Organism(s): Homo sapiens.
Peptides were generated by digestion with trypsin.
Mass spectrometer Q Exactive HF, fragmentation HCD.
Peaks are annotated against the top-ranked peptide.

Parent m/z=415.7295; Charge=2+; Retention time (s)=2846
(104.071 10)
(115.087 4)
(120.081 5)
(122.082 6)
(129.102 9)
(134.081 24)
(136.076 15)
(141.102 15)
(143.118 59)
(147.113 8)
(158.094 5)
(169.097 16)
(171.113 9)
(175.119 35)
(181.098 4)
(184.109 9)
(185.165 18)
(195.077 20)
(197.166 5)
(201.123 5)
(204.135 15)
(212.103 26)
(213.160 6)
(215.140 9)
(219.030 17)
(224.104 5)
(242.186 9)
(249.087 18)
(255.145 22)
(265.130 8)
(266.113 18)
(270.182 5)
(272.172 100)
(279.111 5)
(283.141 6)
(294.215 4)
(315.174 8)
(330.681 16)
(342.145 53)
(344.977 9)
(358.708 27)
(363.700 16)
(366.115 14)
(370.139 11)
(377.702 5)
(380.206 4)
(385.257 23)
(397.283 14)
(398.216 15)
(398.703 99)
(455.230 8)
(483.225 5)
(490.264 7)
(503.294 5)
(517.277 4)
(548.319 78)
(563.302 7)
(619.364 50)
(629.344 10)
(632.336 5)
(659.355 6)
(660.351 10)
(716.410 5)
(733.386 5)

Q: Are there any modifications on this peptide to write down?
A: No modifications to list.

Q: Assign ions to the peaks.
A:
  175.119 y1
  272.172 y2
  385.257 y3
  548.319 y4
  716.410 y6
  358.708 y6²⁺
  212.103 b2
  283.141 b3
  158.094 y1-NH3
  195.077 b2-NH3
  265.130 b3-H2O
  266.113 b3-NH3
  184.109 a2
  255.145 a3
  141.102 internal-PA-CO
  169.097 internal-PA
  136.076 imm. Y

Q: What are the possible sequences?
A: NPAYIPR
Match probability: 0.99

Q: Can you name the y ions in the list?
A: y1, y2, y3, y4 and y6.

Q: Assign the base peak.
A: The peak at m/z 272.172 is the ion y2, which here means the last 2 residues (PR), charge 1+.